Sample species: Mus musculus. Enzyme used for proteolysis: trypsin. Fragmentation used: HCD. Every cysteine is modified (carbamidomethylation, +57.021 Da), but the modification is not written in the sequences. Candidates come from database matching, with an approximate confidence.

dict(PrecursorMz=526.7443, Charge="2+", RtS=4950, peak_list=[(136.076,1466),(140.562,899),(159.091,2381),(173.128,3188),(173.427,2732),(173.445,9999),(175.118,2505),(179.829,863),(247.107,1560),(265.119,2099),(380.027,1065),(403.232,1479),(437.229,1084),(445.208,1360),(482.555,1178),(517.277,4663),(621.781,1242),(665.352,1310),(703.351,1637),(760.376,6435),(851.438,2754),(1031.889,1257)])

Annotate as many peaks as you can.
immonium Y = 136.076, immonium W = 159.091, y1 = 175.118, a2 = 265.119, y3 = 403.232, y4 = 517.277, y5 = 703.351, y6 = 760.376

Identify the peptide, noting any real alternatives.
EYGWNLDR [high, 99%]

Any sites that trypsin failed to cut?
There are none.

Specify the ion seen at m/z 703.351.
You are looking at y5 at m/z 703.351, which corresponds to the last 5 residues (WNLDR), charge 1+.